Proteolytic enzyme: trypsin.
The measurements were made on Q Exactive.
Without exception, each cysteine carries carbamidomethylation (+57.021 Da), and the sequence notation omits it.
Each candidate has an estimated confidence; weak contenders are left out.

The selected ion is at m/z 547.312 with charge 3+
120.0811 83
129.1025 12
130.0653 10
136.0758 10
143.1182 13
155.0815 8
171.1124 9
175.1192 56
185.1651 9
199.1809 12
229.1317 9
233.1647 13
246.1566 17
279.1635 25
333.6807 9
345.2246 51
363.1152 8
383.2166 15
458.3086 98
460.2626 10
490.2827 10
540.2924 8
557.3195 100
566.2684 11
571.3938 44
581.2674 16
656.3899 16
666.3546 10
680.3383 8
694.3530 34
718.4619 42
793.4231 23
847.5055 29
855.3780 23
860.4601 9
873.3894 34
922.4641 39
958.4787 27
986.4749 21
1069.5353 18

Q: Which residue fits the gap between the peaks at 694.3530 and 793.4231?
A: With a residue mass of 99.0684, valine (V) matches the gap of 99.0701.

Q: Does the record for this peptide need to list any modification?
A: Modifications to report: none.

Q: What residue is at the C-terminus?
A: That is arginine (R).

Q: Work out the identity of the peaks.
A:
  120.0811 immonium F
  143.1182 a2
  171.1124 b2
  175.1192 y1
  229.1317 y2-NH3
  246.1566 y2
  345.2246 y3
  458.3086 y4
  571.3938 y5
  581.2674 b6
  666.3546 a7
  694.3530 b7
  718.4619 y6
  793.4231 b8
  847.5055 y7
  922.4641 b9
  1069.5353 b10

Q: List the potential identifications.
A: LGTHGDLVEFLLVAR
P(correct): 0.99
Looks chimeric with: FRFDYGSIVPWVR [z=3] - y4 557.3195, y5 656.3899, b7 873.3894, b8 986.4749